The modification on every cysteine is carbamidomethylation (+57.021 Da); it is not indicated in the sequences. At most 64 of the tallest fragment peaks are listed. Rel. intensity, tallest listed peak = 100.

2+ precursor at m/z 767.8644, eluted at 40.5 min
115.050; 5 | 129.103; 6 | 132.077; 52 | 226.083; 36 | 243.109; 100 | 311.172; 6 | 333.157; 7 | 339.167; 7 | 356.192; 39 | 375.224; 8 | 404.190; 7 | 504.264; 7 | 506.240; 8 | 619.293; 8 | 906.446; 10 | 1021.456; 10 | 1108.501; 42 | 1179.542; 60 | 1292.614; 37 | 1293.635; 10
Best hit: NQLASDSTVDEVEK
Posterior probability: 99%
Competing matches: -
Calculated mass: 1533.7158 Da
Precursor error: -1.0 ppm
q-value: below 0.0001
Protein: RNA helicase (LOC101251630, A0A3Q7J7Z7)
Protein positions: 66-79
Observed mass: 1533.714 Da
Stretches of unproven order: N1-Q2, S7-V9, V12-K14
Peak assignments: y3 = 375.224 | y4 = 504.264 | y5 = 619.293 | y8 = 906.446 | y9 = 1021.456 | y10 = 1108.501 | y11 = 1179.542 | y12 = 1292.614 | b2 = 243.109 | b3 = 356.192 | y1-H2O = 129.103 | b2-NH3 = 226.083 | b3-NH3 = 339.167

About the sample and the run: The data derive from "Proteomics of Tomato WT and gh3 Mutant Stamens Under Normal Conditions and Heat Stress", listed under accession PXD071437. Origin (species): Solanum lycopersicum. The sample: strain: Micro-Tom; material: stamens from 10 mm floral buds. The peptides result from digestion with trypsin. For these measurements the instrument was Q Exactive.